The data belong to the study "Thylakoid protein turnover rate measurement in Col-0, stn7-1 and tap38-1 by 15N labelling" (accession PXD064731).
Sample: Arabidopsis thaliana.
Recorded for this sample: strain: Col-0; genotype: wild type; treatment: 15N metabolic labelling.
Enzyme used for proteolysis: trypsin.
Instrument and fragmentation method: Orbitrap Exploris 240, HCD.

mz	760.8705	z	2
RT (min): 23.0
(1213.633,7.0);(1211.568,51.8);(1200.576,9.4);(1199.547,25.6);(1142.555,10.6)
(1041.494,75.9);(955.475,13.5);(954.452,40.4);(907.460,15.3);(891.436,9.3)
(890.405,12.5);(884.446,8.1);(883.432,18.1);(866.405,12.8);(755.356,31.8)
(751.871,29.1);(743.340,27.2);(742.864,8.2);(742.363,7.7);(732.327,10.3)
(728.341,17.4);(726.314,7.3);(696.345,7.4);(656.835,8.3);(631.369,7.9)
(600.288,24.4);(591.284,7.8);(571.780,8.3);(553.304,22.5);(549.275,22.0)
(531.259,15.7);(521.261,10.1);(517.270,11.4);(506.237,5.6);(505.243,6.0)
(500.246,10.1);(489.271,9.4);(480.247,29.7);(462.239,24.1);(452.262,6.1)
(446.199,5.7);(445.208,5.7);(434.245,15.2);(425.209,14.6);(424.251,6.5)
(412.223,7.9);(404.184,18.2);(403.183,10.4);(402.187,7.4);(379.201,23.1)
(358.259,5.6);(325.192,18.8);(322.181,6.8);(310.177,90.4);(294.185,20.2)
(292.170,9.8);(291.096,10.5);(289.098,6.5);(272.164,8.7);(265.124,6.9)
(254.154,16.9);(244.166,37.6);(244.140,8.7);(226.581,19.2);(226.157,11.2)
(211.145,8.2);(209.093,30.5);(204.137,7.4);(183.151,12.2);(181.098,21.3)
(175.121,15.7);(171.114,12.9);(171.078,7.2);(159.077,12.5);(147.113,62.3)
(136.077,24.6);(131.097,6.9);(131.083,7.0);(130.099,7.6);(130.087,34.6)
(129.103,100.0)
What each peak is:
m/z 129.103: y1-H2O
m/z 130.087: y1-NH3
m/z 131.083: int GT-CO
m/z 136.077: imm(Y)
m/z 147.113: y1
m/z 159.077: int GT
m/z 171.114: int IG
m/z 181.098: a2
m/z 183.151: int PI-CO
m/z 209.093: b2
m/z 211.145: int PI
m/z 254.154: int IGT-H2O
m/z 272.164: int IGT
m/z 292.170: y2-H2O
m/z 294.185: a3
m/z 310.177: y2
m/z 322.181: b3
m/z 379.201: b4
m/z 425.209: y3
m/z 462.239: b5-H2O
m/z 480.247: b5
m/z 521.261: y9 2+
m/z 549.275: b6-H2O
m/z 553.304: y4
m/z 571.780: y10 2+
m/z 591.284: y11-H2O 2+
m/z 600.288: y11 2+
m/z 656.835: y12 2+
m/z 696.345: y13-H2O 2+
m/z 751.871: prec-H2O 2+
m/z 755.356: y6
m/z 866.405: y7-NH3
m/z 883.432: y7
m/z 954.452: y8
m/z 1041.494: y9
m/z 1142.555: y10
m/z 1199.547: y11
m/z 1211.568: b12
Best candidate: (pyro)-QPIGTSAQSDKDYK (confident)
Modifications: cyclisation to pyroglutamate on the N-terminus; Molecular formula: C65H101N17O25; Monoisotopic mass: 1519.7155 Da; Share of listed intensity explained: 67%; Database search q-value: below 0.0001; Order not fixed by the main ion series: Q1-P2, S9-D10